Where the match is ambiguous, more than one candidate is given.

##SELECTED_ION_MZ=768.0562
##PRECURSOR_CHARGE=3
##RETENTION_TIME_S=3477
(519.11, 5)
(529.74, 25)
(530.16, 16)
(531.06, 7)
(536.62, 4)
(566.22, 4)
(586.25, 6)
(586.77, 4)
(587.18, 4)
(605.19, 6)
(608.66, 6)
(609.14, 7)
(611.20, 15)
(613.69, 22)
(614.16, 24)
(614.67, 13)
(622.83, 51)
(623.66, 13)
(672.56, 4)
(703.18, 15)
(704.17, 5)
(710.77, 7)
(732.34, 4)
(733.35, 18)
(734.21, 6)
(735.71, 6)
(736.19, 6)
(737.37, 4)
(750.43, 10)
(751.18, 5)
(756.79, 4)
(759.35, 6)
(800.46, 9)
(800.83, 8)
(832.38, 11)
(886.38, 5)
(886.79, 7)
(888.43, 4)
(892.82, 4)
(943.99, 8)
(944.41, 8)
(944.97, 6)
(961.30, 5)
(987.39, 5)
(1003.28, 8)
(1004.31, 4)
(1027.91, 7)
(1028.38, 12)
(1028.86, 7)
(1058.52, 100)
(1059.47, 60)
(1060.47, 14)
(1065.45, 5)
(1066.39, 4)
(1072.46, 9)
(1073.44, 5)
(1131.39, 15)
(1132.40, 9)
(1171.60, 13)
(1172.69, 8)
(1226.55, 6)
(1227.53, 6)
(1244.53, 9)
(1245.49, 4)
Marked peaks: y(7) (733.35), y(8) +V (832.38), y(10) +PE (1058.52), y(10)++ (529.74), y(11) +L (1171.60), y(11)++ (586.25), y(14)++ +WNK (800.46), y(16)++ +GD (886.38), y(17)++ +D (943.99), y(19)++ +DK (1065.45), b(7) (703.18), b(9) +WN (1003.28), b(10) +K (1131.39), b(11) +L (1244.53), b(11)++ (622.83), b(19)++ (1028.38), b(11)-H2O (1226.55), b(7) iso1 (704.17), y(7) iso1 (734.21), b(9) iso1 (1004.31), y(10) iso1 (1059.47), b(10) iso1 (1132.40), y(11) iso1 (1172.69), b(11) iso1 (1245.49)
Peptide call: TADKDGDWNKLPEVTLAAETK (secure)
Molecular formula: C100H160N26O36; Intensity explained: 57%; Bond coverage: 10 of 20; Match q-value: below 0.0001; Precursor neutral mass: 2301.147 Da

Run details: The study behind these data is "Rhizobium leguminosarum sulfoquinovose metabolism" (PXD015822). The sample was taken from Rhizobium cf. leguminosarum. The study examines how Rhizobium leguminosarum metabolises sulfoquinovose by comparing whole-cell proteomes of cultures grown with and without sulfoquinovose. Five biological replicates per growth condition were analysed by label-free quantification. Conditions of this sample: material: whole cell lysate; treatment: sulfoquinovose. Proteolysis: trypsin. How were the spectra acquired? On LTQ Orbitrap Elite, using CID. Fragments were measured at unit resolution, so match them within 0.5 m/z.